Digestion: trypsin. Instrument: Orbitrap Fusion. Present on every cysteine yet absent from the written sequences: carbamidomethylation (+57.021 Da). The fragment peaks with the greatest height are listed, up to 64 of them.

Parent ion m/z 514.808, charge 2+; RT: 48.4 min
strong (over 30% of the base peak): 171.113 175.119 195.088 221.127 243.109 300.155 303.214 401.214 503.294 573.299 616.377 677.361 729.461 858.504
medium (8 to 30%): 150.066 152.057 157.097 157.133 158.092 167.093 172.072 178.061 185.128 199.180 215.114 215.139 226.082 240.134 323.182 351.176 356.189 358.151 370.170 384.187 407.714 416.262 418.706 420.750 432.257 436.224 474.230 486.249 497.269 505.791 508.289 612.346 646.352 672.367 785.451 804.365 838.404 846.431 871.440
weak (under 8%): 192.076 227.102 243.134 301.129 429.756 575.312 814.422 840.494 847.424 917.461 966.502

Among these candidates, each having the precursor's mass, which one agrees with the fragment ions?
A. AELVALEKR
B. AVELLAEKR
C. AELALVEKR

Answer: B

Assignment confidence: confident, 99%
Interpreted peaks: y1-NH3 at 158.092; b2 at 171.113; y1 at 175.119; b3 at 300.155; y2 at 303.214; y7-H2O^2 at 420.750; y7^2 at 429.756; y3 at 432.257; y4 at 503.294; y5 at 616.377; y6 at 729.461; y7-H2O at 840.494; y7 at 858.504
Further peaks fit a co-eluting peptide: GVGHYLPER/2 at m/z 514.27, with b2 at 157.097; b4 at 351.176; y3 at 401.214; y5 at 677.361; y6 at 814.422; y7 at 871.440